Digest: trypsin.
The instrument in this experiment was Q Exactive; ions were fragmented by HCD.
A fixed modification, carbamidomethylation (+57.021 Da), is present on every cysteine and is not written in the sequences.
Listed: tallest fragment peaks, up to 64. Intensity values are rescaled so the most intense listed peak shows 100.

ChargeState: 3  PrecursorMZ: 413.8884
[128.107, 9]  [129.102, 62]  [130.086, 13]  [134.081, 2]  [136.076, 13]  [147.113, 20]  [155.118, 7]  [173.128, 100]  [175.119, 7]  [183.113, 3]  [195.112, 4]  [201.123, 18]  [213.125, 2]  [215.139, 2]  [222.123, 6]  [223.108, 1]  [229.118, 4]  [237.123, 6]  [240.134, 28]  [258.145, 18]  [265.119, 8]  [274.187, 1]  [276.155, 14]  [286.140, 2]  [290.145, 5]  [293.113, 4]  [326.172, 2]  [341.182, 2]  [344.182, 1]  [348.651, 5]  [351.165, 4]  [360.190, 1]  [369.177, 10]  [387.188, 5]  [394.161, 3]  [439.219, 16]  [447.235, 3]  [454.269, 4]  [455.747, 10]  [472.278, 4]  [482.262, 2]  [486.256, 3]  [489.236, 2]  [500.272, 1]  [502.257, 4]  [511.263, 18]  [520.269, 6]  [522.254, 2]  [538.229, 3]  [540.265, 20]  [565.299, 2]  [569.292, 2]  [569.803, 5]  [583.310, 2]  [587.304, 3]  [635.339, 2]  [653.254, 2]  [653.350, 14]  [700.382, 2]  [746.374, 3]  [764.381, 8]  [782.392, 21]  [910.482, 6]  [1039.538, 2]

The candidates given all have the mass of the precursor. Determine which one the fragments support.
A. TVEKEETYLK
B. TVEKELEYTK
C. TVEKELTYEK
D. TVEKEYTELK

C

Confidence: 99%
Fragment assignments: 129.102: y1-H2O, 130.086: y1-NH3, 136.076: immonium Y, 147.113: y1, 173.128: a2, 183.113: b2-H2O, 201.123: b2, 215.139: internal LT, 229.118: internal VE, 237.123: internal TY-CO, 258.145: y2-H2O, 265.119: internal TY, 276.155: y2, 293.113: internal YE, 326.172: internal ELT-H2O, 344.182: internal ELT, 369.177: internal EKE-H2O, 387.188: internal EKE, 394.161: internal TYE, 439.219: y3, 447.235: y7-NH3^2, 455.747: y7^2, 472.278: internal KELT, 486.256: internal VEKE, 500.272: internal EKEL, 511.263: y8-H2O^2, 520.269: y8^2, 522.254: y4-H2O, 540.265: y4, 569.292: b5-H2O, 569.803: y9^2, 587.304: b5, 635.339: y5-H2O, 653.350: y5, 700.382: b6, 764.381: y6-H2O, 782.392: y6, 910.482: y7, 1039.538: y8